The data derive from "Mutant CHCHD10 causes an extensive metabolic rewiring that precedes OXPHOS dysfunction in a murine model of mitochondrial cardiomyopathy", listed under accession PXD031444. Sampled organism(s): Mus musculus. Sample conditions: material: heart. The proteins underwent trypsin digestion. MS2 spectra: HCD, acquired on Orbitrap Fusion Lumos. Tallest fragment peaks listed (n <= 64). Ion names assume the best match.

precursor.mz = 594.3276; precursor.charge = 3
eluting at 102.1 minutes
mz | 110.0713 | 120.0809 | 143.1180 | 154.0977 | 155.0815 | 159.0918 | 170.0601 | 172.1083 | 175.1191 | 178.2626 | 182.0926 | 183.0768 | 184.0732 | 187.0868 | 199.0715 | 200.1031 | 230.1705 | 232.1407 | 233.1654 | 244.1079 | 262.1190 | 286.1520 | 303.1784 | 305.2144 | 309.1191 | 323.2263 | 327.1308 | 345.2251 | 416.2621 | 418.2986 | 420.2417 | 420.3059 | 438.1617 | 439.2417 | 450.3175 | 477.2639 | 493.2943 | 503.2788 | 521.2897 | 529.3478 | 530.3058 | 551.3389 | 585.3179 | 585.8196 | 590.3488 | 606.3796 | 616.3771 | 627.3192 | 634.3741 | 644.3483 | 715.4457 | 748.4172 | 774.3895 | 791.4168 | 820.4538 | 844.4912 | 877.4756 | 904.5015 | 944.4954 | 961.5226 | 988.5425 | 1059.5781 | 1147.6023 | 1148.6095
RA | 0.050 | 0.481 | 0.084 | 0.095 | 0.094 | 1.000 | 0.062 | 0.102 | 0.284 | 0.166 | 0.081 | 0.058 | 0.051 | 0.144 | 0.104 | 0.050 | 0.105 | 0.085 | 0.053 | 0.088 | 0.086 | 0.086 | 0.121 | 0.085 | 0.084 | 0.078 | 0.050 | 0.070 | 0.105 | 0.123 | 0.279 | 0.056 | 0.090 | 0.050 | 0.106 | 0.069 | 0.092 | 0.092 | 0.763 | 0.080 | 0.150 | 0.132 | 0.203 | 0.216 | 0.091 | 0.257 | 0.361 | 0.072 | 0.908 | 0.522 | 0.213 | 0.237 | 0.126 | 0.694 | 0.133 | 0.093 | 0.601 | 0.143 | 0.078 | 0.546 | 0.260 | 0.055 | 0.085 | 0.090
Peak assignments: y1 at 175.12 | y2 at 303.18 | y3 at 416.26 | y4 at 530.31 | y5 at 644.35 | y6 at 791.42 | y7 at 904.50 | y8 at 961.52 | y9 at 1147.60 | b1 at 420.24 | b2 at 521.29 | b3 at 634.37 | b4 at 820.45 | b5 at 877.48 | y2-NH3 at 286.15 | y5-NH3 at 627.32 | y6-NH3 at 774.39 | y8-NH3 at 944.50 | b2-H2O at 503.28 | a2 at 493.29 | a3 at 606.38 | internal WG at 244.11 | internal FN at 262.12 | imm F at 120.08 | imm W at 159.09 | cleaved tag at 305.21 | y9 M+1 at 1148.61
Top candidate: [+304.2071]-DTLWGLFNNLQR
Confidence in the match: very high, 99%
Alternatives: nothing close
Modifications: a TMTpro tag on the N-terminus; Chemical formula: C75[13C]7H126N20[15N]2O22; Bond coverage: 11 of 11; Source protein: Mitochondrial antiviral-signaling protein (Mavs, Q8VCF0); Taxon: Mus musculus; Neutral mass: 1779.961 Da; Order not shown by the fragments: none